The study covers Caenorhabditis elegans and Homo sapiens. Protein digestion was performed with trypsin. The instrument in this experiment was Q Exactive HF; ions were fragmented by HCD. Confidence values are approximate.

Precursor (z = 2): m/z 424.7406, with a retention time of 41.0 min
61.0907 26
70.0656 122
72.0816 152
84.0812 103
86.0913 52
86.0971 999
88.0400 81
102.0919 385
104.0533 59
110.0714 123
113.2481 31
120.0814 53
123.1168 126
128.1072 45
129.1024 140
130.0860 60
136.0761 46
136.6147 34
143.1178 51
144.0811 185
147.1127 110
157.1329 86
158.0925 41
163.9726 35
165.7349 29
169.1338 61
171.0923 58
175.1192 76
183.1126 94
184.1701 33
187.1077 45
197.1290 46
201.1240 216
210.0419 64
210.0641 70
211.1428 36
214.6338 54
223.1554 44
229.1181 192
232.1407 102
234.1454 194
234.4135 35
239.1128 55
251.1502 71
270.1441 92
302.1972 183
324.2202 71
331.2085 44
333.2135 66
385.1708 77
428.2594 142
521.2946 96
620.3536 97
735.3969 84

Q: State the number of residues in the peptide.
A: The peptide is 8 residues long.

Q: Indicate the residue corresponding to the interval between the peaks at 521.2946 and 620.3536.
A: The residue mass of valine (V) is 99.0684, which matches the gap of 99.0590.

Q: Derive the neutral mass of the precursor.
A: Subtract 1.00728 from the m/z and multiply the result by 2: 847.467 Da.

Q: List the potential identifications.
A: LDVSTVSK
Assignment confidence: 99%

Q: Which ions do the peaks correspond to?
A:
immonium L/I: 86.10
a2: 201.12
y2: 234.15
b2: 229.12
immonium V: 72.08
y1-H2O: 129.10
y1: 147.11
immonium K-NH3: 84.08
y6: 620.35
y5: 521.29
y7: 735.40
immonium D: 88.04
y3: 333.21
y1-NH3: 130.09

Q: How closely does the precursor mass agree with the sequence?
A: The deviation from the calculated m/z of 424.7398 is +1.8 ppm.

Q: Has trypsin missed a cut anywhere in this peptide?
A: None present.

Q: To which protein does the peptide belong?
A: RRM domain-containing protein (hrpu-2, G4SPY0, Caenorhabditis elegans), residues 88 to 95.

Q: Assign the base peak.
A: The peak at m/z 86.0971 comes from immonium L/I, that is, the immonium ion of leucine or isoleucine.